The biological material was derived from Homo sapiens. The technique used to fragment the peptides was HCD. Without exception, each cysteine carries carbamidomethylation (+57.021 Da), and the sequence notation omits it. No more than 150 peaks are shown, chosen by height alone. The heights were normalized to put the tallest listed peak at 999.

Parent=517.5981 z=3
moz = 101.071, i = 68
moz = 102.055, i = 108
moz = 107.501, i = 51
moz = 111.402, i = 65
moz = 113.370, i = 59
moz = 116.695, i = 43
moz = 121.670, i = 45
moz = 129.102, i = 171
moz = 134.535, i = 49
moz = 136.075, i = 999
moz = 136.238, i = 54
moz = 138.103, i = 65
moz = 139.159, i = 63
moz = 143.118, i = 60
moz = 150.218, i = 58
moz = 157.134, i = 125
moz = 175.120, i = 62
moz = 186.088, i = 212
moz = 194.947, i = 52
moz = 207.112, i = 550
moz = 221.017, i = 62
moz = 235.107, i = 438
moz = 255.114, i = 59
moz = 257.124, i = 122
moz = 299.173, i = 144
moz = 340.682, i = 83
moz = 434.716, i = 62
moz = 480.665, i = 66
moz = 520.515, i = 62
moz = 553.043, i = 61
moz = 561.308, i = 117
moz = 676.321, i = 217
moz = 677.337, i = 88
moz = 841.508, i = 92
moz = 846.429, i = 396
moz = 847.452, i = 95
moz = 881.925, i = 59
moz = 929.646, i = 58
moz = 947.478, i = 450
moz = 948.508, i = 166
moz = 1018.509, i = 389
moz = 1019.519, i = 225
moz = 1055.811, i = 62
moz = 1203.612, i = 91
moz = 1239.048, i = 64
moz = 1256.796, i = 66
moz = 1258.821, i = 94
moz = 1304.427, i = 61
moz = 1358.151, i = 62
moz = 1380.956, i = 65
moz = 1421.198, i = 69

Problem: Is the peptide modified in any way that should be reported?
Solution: No, none to report.

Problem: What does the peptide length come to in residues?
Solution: Its length is 14 residues.

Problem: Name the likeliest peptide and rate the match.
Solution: YALGQATGLDEEKR
Probability correct: 0.99

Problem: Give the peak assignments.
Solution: y1 175.120 | y4 561.308 | y5 676.321 | y7 846.429 | y8 947.478 | y9 1018.509 | y11 1203.612 | b2 235.107 | a2 207.112 | int(GQ) 186.088 | int(GQA) 257.124 | int(LGQ) 299.173 | immonium Q 101.071 | immonium E 102.055 | immonium Y 136.075 | y9 iso1 1019.519

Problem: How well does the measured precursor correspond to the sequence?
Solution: Computed m/z 517.5985, giving -0.8 ppm error.

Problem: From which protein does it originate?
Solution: Trichohyalin (TCHH, Q07283), residues 87 to 100.

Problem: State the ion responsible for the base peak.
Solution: The m/z 136.075 peak is immonium Y, meaning the immonium ion of tyrosine.

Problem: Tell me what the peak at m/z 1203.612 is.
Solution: The identity of the m/z 1203.612 peak is y11: the last 11 residues (GQATGLDEEKR), charge 1+.